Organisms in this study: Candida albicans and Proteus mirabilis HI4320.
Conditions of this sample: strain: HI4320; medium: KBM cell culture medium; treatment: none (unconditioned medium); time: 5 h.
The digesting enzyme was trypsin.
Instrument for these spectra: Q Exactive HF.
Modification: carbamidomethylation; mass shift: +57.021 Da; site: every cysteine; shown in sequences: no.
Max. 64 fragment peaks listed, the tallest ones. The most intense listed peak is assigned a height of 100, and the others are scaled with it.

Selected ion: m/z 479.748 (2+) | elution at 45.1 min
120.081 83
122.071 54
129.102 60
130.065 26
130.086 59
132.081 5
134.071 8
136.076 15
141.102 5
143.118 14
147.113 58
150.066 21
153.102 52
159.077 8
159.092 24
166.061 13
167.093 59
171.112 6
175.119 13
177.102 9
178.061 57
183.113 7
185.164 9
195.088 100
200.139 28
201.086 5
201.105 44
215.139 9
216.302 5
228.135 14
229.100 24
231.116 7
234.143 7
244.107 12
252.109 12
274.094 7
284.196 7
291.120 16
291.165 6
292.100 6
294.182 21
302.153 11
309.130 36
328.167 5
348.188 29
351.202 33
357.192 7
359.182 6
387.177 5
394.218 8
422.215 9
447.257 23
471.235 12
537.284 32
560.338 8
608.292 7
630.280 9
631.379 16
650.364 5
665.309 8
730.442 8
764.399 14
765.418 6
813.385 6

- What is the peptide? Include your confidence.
  GHNIWGFK
Certainty: 99%
Competing matches: none in contention

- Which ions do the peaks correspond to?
  120.081: immonium F | 129.102: y1-H2O | 130.086: y1-NH3 | 147.113: y1 | 159.092: immonium W | 167.093: a2 | 195.088: b2 | 200.139: int. NI-CO | 228.135: int. NI | 244.107: int. WG | 252.109: int. HN | 291.120: b3-H2O | 292.100: b3-NH3 | 294.182: y2 | 309.130: b3 | 351.202: y3 | 357.192: int. IWG | 394.218: a4 | 422.215: b4 | 471.235: precursor-NH3++ | 537.284: y4 | 608.292: b5 | 650.364: y5 | 665.309: b6 | 764.399: y6

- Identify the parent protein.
  UDP-N-acetyl-D-mannosaminuronic acid transferase (wecG, B4F1W8, Proteus mirabilis), residues 13 to 20.

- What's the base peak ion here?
  Peak at m/z 195.088, assigned b2: the first 2 residues (GH), charge 1+.

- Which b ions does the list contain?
  b2, b3, b4, b5 and b6.

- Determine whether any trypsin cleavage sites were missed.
  Missed cleavages: none.